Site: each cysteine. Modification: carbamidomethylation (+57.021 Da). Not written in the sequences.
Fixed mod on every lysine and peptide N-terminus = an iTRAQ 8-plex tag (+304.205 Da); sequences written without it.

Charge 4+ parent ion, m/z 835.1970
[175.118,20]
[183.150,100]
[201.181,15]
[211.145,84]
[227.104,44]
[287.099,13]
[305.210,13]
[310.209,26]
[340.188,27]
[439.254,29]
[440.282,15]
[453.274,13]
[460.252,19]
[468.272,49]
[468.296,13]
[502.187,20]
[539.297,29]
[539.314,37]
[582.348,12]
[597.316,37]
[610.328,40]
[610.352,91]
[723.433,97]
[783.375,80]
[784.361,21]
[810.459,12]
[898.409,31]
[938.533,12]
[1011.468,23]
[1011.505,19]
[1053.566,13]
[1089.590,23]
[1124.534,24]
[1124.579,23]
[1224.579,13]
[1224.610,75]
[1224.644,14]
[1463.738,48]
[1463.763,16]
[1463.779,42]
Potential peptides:
* YAAISQDNGLVPIVEPEILLDGEHGIDR 0.99
Matched intensity: 78% | Backbone bonds with an ion: 16 of 27 | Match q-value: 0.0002 | Residues whose order the peaks leave open: N8-G9, L10-E15, P16-I18, G22-E23, G25-D27
Assigned peaks:
183.150  int. PI-CO
723.433  b4+
610.352  b3+
211.145  int. PI
783.375  y7+
1224.610  b9+
468.272  b1+
1463.738  y13+
227.104  int. EP
610.328  y11-H2O++
597.316  y5+
539.314  b2+
898.409  y8+
439.254  int. PIVE
340.188  int. PEI
1011.468  y9+
1124.579  y10+
175.118  y1+
460.252  y4+
440.282  a1+
287.099  int. DNG
1053.566  b7+
453.274  int. PEIL
582.348  a3+
810.459  b5+
938.533  b6+

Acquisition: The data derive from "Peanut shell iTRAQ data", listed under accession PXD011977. organism=Arachis hypogaea. Experimental condition: run type: fraction series; material: shell; extract: high-pH reversed-phase peptide fraction; itraq channels: mixed treatment conditions. Digestion was done with trypsin. Instrument = TripleTOF 5600.